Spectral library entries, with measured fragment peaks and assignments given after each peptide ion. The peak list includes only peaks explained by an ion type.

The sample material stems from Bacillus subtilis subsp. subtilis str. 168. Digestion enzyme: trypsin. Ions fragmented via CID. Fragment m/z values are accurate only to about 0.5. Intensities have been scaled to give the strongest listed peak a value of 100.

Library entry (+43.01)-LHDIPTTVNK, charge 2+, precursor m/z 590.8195
261.20 7 y(2)
294.12 9 b(2)
360.27 3 y(3)
409.14 27 b(3)
410.13 5 b(3) isotope
494.31 9 a(4)
512.92 100 y(9) 2+
522.25 44 b(4)
523.32 4 b(4) isotope
581.71 28 precursor-H2O 2+
659.40 83 y(6)
660.43 12 y(6) isotope
772.52 22 y(7)
773.56 5 y(7) isotope
803.41 7 b(7)-H2O
869.50 24 y(8)-H2O
887.57 56 y(8)
888.54 16 y(8) isotope
902.42 9 b(8)-H2O
1034.57 4 b(9)
Confidence: fairly confident

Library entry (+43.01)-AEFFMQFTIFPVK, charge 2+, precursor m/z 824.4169
343.19 42 y(3)
472.30 12 y(4)-H2O
490.33 86 y(4)
538.29 9 b(4)
603.42 8 y(5)
704.54 13 y(6)
851.59 8 y(7)
944.47 19 b(7)
979.65 19 y(8)
1045.63 16 b(8)
1093.67 9 y(9)-NH3
1110.75 8 y(9)
1140.53 100 b(9)-H2O
1158.64 20 b(9)
1159.65 10 b(9) isotope
1305.51 42 b(10)
Confidence: fairly confident

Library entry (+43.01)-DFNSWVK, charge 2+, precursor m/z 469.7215
147.15 13 y(1)
246.18 7 y(2)
306.20 7 b(2)
390.69 20 y(6) 2+
402.24 4 b(3)-H2O
432.39 10 y(3)
433.29 4 y(3) isotope
460.67 100 precursor-H2O 2+
519.32 29 y(4)
633.44 35 y(5)
675.30 9 b(5)-H2O
693.45 8 b(5)
763.49 9 y(6)-NH3
780.48 50 y(6)
792.29 40 b(6)
Confidence: fairly confident

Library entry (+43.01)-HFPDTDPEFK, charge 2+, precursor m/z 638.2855
294.14 3 y(2)
328.17 8 b(2)
520.27 25 y(4)
629.51 100 precursor-H2O 2+
756.41 8 b(6)
948.45 28 y(8)
982.42 3 b(8)
1095.52 8 y(9)
Confidence: fairly confident